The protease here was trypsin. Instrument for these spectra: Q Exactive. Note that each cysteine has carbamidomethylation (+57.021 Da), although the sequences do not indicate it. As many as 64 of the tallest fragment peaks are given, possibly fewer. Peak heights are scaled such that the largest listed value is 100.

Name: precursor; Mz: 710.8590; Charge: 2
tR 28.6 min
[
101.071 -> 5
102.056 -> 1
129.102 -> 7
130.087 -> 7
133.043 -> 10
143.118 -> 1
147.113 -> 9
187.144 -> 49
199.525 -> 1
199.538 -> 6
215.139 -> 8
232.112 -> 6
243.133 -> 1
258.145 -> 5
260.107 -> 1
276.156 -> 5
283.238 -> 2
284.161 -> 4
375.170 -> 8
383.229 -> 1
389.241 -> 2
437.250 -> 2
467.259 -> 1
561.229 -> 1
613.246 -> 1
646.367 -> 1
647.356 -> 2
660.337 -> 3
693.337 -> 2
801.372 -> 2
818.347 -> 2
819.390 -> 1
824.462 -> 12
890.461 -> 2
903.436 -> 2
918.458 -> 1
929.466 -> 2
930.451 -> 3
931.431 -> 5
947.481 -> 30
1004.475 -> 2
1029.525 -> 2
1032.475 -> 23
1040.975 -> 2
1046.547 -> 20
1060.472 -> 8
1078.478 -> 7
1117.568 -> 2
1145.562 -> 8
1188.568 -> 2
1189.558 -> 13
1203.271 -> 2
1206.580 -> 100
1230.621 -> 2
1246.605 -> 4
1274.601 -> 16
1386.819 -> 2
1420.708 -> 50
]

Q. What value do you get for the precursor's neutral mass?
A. The calculation (m/z − 1.00728) × 2 returns 1419.703 Da.

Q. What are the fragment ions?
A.
ion	m/z
y1 +K	147.11
y2 +E	276.16
y3 +L	389.24
y7	890.46
y8 +G	947.48
y9 +V	1046.55
y10 +C	1206.58
y11++ +I	660.34
b2 +TI	215.14
b3 +C	375.17
b8	903.44
b9 +E	1032.48
b10 +L	1145.56
b11 +E	1274.60
y1-H2O	129.10
y1-NH3	130.09
y2-H2O	258.15
y8-H2O	929.47
y8-NH3	930.45
y9-NH3	1029.53
y10-H2O	1188.57
y10-NH3	1189.56
a2	187.14
a10	1117.57
a11	1246.61
precursor	1420.71
CV-CO internal	232.11
EL internal	243.13
CV internal	260.11
imm(E)	102.06
imm(C(cam))	133.04

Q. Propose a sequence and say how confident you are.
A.
1) TICVGSREELEK: very high, 99%

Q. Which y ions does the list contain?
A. y1, y2, y3, y7, y8, y9, y10 and y11.

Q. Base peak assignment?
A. The signal at m/z 1206.580 corresponds to y10, namely the last 10 residues (CVGSREELEK), charge 1+.

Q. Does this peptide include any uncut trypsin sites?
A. 1 in total, after R7.